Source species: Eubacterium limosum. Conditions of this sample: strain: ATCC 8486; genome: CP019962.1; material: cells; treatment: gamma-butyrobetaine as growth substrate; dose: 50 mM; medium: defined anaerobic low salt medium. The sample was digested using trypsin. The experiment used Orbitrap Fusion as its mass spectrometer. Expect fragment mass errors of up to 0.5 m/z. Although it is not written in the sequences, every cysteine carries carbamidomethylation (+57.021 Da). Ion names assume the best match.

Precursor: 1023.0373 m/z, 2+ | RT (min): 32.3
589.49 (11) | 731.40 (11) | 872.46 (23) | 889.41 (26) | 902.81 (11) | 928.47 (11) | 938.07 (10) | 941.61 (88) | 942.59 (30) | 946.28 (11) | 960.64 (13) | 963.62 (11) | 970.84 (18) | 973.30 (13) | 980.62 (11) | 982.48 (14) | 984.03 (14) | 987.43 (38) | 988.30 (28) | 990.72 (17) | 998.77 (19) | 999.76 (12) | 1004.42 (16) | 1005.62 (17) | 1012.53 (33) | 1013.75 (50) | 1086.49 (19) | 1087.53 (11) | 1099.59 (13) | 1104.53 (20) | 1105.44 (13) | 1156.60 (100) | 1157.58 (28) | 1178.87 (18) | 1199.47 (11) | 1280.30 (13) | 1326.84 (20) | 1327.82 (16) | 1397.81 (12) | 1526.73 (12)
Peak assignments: y8 (731.40); b9-NH3 (872.46); b9 (889.41); b10-H2O (928.47); y20++ (938.07); y10 (941.61); y10 isotope (942.59); y11 (1012.53); precursor-H2O++ (1013.75); b12-H2O (1086.49); y12 (1099.59); b12 (1104.53); b12 isotope (1105.44); y13 (1156.60); y13 isotope (1157.58); y15 (1326.84); y15 isotope (1327.82); y16 (1397.81); y17 (1526.73)
Proposed peptide: GIFSNEAGLGSAPIAAAAAQTK
Est. probability: 0.90
Alternatives: none found
Elemental formula: C89H145N25O30
Monoisotopic mass: 2044.0589 Da
Mass error: +0.6 ppm
Share of listed intensity explained: 62%
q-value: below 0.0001
Neutral mass: 2044.060 Da